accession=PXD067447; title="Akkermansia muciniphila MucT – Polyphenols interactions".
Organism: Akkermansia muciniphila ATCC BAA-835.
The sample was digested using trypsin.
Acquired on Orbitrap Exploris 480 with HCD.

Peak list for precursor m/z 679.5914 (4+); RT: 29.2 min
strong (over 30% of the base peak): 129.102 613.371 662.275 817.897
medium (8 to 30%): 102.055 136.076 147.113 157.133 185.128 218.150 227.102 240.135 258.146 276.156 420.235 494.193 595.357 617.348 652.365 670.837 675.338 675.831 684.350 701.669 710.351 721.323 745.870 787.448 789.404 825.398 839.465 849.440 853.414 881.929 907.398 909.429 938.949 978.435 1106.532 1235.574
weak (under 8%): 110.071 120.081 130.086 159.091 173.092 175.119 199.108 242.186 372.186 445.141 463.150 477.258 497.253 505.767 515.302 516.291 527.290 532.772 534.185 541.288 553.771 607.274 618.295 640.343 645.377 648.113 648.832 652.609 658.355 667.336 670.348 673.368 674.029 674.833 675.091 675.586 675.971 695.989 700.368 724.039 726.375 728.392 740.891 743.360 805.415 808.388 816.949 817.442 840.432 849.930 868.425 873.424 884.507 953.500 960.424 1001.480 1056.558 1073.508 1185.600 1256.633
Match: LKKQDPENGAGSAALEKAWNLCDEK, probability 99%
PTMs: none
Calculated monoisotopic mass: 2714.3334 Da
Error: +1.1 ppm
Intensity explained: 64%
Cleavages seen: 18 of 24
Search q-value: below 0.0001
Source protein: Uncharacterized protein (Amuc_1473, B2UL22)
Location: 312-336
Taxon: Akkermansia muciniphila
Observed mass: 2714.336 Da
Ions assigned: immonium E (102.055) | y1-H2O (129.102) | y1-NH3 (130.086) | y1 (147.113) | int. AL-CO (157.133) | immonium W (159.091) | int. AL (185.128) | int. PE-CO (199.108) | int. PE (227.102) | b2 (242.186) | y2-H2O (258.146) | y2 (276.156) | int. KQD (372.186) | b7^2+ (420.235) | b8^2+ (477.258) | y4 (494.193) | b9-NH3^2+ (497.253) | b9^2+ (505.767) | b10-NH3^2+ (532.772) | b10^2+ (541.288) | y9^2+ (553.771) | b5-H2O (595.357) | y5 (607.274) | b5 (613.371) | y10^2+ (618.295) | b13^2+ (648.832) | y11^2+ (674.833) | precursor-H2O^4+ (675.091) | precursor-NH3^4+ (675.338) | precursor-NH3^4+ M+1 (675.586) | b14-NH3^2+ (675.831) | b14^2+ (684.350) | y20^3+ (701.669) | y12^2+ (710.351) | y6 (721.323) | b15^2+ (740.891) | y13^2+ (745.870) | b16^2+ (805.415) | y15^2+ (817.897) | y23^3+ (825.398) | b7 (839.465) | y16^2+ (853.414) | y17-NH3^2+ (873.424) | y17^2+ (881.929) | y7 (907.398) | y18^2+ (938.949) | b8 (953.500) | y8-H2O (960.424) | y8 (978.435) | y9 (1106.532) | y10 (1235.574)